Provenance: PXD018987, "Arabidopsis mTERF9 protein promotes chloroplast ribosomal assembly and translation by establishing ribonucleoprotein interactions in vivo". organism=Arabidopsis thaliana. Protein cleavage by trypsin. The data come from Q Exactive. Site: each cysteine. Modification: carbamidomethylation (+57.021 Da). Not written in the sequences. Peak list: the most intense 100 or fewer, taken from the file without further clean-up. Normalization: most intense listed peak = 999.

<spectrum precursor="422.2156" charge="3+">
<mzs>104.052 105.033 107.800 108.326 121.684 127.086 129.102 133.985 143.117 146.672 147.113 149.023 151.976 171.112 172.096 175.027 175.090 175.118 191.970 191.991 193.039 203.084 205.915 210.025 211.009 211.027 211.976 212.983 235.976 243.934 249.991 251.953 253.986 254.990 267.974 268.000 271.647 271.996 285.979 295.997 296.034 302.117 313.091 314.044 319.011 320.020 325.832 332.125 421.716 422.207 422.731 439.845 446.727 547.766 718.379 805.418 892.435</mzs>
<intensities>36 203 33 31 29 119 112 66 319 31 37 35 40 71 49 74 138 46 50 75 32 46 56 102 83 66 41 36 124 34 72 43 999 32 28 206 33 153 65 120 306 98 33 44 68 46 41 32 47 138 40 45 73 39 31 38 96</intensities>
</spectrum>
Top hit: AVAMSSGQTKER, probability 0.75
Observed mass: 1263.625 Da
Labelled peaks: 104.05 [immonium M] | 143.12 [a2] | 171.11 [b2] | 175.12 [y1] | 446.73 [y8++] | 547.77 [y10++] | 718.38 [y6] | 805.42 [y7] | 892.44 [y8]